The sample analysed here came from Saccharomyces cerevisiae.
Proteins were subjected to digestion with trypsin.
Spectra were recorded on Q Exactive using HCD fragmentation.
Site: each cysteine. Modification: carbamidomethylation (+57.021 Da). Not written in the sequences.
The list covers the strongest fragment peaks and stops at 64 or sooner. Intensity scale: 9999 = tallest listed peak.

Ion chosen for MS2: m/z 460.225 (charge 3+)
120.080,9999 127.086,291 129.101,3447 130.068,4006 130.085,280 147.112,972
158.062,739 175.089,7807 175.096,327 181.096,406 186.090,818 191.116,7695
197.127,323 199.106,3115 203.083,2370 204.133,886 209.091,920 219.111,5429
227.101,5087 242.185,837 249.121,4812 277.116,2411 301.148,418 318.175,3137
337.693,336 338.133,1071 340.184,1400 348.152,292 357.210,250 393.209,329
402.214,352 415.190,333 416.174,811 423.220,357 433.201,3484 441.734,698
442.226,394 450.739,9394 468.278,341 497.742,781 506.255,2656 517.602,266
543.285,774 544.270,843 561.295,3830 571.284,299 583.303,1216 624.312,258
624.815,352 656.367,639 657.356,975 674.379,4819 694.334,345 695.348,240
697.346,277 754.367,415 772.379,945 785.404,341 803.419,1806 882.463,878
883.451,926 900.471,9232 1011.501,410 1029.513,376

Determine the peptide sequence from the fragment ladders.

From precursor m/z 460.225 and charge 3+, the neutral mass comes to 1377.653 Da.

y ions: C-terminus first, starting mass water plus a proton (19.018):
y1 147.112: +128.094 = K
y2 204.133: +57.021 = G
y3 318.175: +114.042 = N
y4 433.201: +115.026 = D
y5 561.295: +128.094 = K
y6 674.379: +113.084 = L/I
y7 803.419: +129.040 = E
y8 900.471: +97.052 = P
y9 1029.513: +129.042 = E
Final y -> MH+: 349.15 = perhaps W + Y (order unknown)

Reading, N- to C-terminus: {349.15}EPELKDNGK (unresolved stretches are given as masses). I and L are not distinguished.

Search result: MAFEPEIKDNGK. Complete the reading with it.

349.15: MAF, 349.146 by calculation
Calculated mass 1377.660 Da; observed 1377.653 Da.

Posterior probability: 90%
Peak annotations: imm. F = 120.08, y1-H2O = 129.10, y1-NH3 = 130.09, y1 = 147.11, a2 = 175.09, internal AF-CO = 191.12, internal EP-CO = 199.11, b2 = 203.08, y2 = 204.13, internal EP-H2O = 209.09, internal AF = 219.11, internal EP = 227.10, internal IK = 242.19, internal FE-CO = 249.12, internal FE = 277.12, y3-NH3 = 301.15, y3 = 318.18, y6^2 = 337.69, internal PEI = 340.18, internal AFE = 348.15, internal IKD = 357.21, y7-H2O^2 = 393.21, y7^2 = 402.21, y4-H2O = 415.19, y4-NH3 = 416.17, y4 = 433.20, y8-H2O^2 = 441.73, y8-NH3^2 = 442.23, y8^2 = 450.74, internal PEIK = 468.28, y9-H2O^2 = 506.26, y5-H2O = 543.29, y5-NH3 = 544.27, y5 = 561.30, internal PEIKD = 583.30, y11^2 = 624.31, y11^2 M+1 = 624.82, y6-H2O = 656.37, y6-NH3 = 657.36, y6 = 674.38, internal PEIKDN = 697.35, y7-H2O = 785.40, y7 = 803.42, y8-H2O = 882.46, y8-NH3 = 883.45, y8 = 900.47, y9-H2O = 1011.50, y9 = 1029.51